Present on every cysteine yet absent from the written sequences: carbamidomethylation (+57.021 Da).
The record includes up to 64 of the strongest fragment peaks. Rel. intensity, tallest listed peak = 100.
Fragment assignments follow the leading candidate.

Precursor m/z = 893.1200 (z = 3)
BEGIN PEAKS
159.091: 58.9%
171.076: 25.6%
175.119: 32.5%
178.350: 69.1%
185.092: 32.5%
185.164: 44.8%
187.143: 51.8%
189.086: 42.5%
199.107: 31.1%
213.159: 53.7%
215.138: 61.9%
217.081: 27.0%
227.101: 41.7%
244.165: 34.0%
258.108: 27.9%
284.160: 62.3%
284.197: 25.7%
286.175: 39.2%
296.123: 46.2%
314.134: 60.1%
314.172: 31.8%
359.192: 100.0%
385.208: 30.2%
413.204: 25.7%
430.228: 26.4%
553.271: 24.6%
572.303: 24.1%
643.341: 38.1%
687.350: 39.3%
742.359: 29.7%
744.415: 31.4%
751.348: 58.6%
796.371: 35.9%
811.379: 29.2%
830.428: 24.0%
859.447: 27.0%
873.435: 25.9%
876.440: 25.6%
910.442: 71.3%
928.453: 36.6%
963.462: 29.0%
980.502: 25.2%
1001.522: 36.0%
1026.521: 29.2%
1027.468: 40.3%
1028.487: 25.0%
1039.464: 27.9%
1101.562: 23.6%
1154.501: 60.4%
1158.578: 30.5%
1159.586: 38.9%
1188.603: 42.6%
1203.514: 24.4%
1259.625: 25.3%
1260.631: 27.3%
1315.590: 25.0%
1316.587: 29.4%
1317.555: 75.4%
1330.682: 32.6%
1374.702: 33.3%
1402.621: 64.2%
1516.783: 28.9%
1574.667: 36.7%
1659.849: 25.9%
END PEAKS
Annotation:
359.19 → y_3
284.16 → b_3-H2O
1188.60 → y_24++
189.09 → b_2
643.34 → y_7
1001.52 → y_10
1330.68 → y_13
385.21 → b_4-H2O
1516.78 → y_15
430.23 → y_4
873.44 → y_9
413.20 → y_4-NH3
171.08 → b_2-H2O
980.50 → y_20++
572.30 → y_6
830.43 → y_25+++
Suggested sequence: STLTDAETTVAASVETVKTEAAAAPDK
Confidence in the match: 90%
Could also be: none found
Precursor error: +1.5 ppm
Explained intensity: 24%
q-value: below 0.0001
Neutral mass: 2676.338 Da
Order not shown by the fragments: S1-T2, T4-E7, T8-A12, S13-V14, E15-V17, T19-E20, P25-K27

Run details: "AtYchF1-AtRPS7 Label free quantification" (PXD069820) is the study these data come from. The analysed material came from Arabidopsis thaliana. Experimental condition: material: whole seedlings; time: 11 days old. Cleavage enzyme: trypsin. MS2 spectra: HCD, acquired on Orbitrap Fusion Lumos.